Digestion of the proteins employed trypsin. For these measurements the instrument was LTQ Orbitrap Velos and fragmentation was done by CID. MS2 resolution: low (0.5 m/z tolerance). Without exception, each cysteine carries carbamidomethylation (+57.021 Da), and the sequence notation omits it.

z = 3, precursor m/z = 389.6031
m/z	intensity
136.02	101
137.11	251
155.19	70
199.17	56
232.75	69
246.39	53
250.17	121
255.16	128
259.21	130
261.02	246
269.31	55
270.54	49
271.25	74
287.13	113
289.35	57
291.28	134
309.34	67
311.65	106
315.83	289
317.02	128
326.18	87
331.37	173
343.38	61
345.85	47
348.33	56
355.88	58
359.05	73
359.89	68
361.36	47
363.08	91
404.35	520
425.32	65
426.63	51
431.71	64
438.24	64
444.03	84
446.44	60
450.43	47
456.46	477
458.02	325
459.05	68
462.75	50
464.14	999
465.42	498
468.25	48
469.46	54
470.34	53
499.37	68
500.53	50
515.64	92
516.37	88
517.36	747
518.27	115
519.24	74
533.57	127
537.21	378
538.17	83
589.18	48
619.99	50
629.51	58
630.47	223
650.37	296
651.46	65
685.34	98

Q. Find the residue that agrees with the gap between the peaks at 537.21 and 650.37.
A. The distance between the peaks is 113.16, which fits the residue mass of leucine or isoleucine (L/I), 113.08.

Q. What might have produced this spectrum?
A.
- TK(+8)EAVLLLK(+8)K(+8) | 0.99

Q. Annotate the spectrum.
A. y4 at 517.36; y3 at 404.35; y8^2+ at 465.42; y8-18^2+ at 456.46; b5 at 537.21; b6 at 650.37; y5^2+ at 315.83; y1-18 at 137.11; y5 at 630.47; y2 at 291.28; y4^2+ at 259.21; y9^2+ at 533.57; y4 isotope at 518.27; b6^2+ at 326.18; b5 isotope at 538.17; y1 at 155.19; y4-18 at 499.37; b6 isotope at 651.46; b4 at 438.24; b5^2+ at 269.31

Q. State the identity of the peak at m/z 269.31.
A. m/z 269.31 is b5^2+: the first 5 residues (TKEAV), charge 2+.

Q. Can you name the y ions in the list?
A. y1, y2, y3, y4, y5, y8 and y9.

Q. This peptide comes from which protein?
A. Large ribosomal subunit protein uL4 (RPL4, P36578), residues 164 to 173.